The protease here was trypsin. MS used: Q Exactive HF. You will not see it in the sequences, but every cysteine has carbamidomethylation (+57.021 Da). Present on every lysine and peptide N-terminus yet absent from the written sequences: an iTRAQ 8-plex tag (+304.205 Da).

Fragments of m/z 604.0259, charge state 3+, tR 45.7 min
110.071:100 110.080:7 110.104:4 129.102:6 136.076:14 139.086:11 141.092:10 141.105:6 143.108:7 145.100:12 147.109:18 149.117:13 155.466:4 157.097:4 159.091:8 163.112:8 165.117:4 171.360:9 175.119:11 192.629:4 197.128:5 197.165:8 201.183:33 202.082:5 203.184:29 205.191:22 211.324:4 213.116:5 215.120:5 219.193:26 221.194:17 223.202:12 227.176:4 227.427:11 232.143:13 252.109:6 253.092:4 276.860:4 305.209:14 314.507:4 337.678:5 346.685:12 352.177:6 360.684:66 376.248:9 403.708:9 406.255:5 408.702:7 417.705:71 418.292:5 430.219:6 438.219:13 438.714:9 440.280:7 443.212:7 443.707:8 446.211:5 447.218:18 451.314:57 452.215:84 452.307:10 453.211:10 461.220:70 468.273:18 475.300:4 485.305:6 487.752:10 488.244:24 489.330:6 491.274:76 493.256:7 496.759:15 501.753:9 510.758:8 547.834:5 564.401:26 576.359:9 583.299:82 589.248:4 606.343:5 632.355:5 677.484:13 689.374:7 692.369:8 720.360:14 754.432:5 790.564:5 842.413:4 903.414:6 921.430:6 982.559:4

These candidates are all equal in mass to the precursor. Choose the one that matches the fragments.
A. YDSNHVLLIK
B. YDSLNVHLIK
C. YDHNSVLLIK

C (YDHNSVLLIK). The b and y ion matches total 9 for A, 5 for B and 12 for C.

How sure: 99%
Peak annotations: 451.31 -> y1, 564.40 -> y2, 677.48 -> y3, 790.56 -> y4, 468.27 -> b1, 583.30 -> b2, 720.36 -> b3, 360.68 -> b3^2, 417.71 -> b4^2, 921.43 -> b5, 461.22 -> b5^2, 510.76 -> b6^2, 408.70 -> b4-H2O^2, 903.41 -> b5-H2O, 452.22 -> b5-H2O^2, 501.75 -> b6-H2O^2, 440.28 -> a1, 692.37 -> a3, 202.08 -> NS internal, 227.18 -> LL internal, 252.11 -> HN internal, 253.09 -> DH internal, 110.07 -> immonium H, 136.08 -> immonium Y, 305.21 -> whole tag